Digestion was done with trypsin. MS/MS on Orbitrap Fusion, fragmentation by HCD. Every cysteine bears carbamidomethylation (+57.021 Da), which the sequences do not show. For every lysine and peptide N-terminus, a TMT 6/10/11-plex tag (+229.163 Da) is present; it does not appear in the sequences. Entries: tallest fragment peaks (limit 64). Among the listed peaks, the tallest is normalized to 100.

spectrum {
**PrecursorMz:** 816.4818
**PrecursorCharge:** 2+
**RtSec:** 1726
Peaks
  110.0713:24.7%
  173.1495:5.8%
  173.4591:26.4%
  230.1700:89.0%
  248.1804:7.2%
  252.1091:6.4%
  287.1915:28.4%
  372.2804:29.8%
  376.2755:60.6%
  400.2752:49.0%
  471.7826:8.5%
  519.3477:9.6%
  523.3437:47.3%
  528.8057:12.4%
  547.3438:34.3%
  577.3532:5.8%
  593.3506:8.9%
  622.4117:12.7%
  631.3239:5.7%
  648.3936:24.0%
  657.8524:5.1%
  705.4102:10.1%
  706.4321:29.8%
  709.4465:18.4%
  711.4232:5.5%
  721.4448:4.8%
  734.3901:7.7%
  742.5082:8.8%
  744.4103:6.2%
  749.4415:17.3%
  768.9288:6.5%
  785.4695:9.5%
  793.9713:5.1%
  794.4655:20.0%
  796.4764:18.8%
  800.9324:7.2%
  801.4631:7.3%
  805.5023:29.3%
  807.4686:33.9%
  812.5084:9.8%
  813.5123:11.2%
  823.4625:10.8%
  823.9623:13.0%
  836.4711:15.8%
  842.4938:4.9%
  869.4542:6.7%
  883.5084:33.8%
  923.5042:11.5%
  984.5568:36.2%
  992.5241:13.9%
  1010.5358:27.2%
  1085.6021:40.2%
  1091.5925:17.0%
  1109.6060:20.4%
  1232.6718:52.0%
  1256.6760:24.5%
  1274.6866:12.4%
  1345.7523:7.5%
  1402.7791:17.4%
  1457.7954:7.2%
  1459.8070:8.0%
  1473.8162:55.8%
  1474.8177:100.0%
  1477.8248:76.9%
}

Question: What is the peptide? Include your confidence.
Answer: GIFTTSSSVFK, 90%

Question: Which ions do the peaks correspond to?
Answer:
- 230.1700: whole tag
- 287.1915: b1
- 372.2804: a2
- 376.2755: y1
- 400.2752: b2
- 519.3477: a3
- 523.3437: y2
- 547.3438: b3
- 622.4117: y3
- 648.3936: b4
- 709.4465: y4
- 721.4448: a5
- 749.4415: b5
- 796.4764: y5
- 807.4686: precursor-H2O++
- 836.4711: b6
- 883.5084: y6
- 923.5042: b7
- 984.5568: y7
- 992.5241: b8-H2O
- 1010.5358: b8
- 1085.6021: y8
- 1091.5925: b9-H2O
- 1109.6060: b9
- 1232.6718: y9
- 1256.6760: b10
- 1345.7523: y10

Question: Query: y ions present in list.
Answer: y1, y2, y3, y4, y5, y6, y7, y8, y9 and y10.

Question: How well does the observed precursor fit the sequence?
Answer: Theoretical m/z = 816.4741, thus error = +9.5 ppm.